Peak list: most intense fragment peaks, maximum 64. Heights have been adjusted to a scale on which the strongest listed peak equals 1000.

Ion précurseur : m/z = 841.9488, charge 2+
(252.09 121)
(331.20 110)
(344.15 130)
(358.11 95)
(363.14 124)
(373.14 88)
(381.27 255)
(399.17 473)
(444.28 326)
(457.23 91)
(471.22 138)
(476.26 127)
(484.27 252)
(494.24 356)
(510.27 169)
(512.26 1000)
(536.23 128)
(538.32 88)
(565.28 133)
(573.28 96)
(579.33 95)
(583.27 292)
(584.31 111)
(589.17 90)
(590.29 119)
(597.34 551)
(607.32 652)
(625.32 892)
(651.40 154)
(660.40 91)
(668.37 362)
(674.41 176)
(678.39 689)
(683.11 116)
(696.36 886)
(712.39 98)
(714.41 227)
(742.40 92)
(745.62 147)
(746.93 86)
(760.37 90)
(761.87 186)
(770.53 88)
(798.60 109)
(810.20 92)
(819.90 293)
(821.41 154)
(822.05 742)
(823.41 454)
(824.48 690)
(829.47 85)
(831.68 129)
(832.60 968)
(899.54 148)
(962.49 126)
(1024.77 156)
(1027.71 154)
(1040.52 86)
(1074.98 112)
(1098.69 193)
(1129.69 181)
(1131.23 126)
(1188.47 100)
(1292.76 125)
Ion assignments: y3 331.20, b3 373.14, y4 444.28, b4 536.23, y5 573.28, y6 674.41, b5 683.11, y7 745.62, b7-H2O 823.41, parent-H2O++ 832.60, y9 899.54, y11-H2O 1129.69, y12-H2O 1292.76
Peptide matches: {"[Carbamyl]-VVMYFTGPATELLAK": 0.85}
Modifications: carbamylation on the N-terminus | Calculated monoisotopic mass: 1681.8749 Da | Error: +4.8 ppm | Intensity explained: 19% | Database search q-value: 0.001 | From protein: Peroxiredoxin (BAE27_10175, A0A1E7YLH9) | Residues: 40-54 | Observed mass: 1681.883 Da

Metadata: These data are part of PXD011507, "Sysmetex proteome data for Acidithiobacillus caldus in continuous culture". Organism(s): Acidithiobacillus caldus. Reference proteome of the acidophilic sulfur-oxidising bacterium Acidithiobacillus caldus grown axenically in continuous culture, part of a biomining project studying planktonic and biofilm cells of single and mixed acidophile cultures on chalcopyrite. Acetone-precipitated proteins dissolved in urea/thiourea, reduced with DTT, alkylated with iodoacetamide, digested with LysC then trypsin, desalted on STAGE tips; nano-LC with a 180 min gradient, Orbitrap MS/MS, positive mode, data-dependent acquisition. enzyme=trypsin. Instrument: LTQ Orbitrap Elite; fragmentation: CID. The fragment scans are low resolution (about ±0.5 m/z).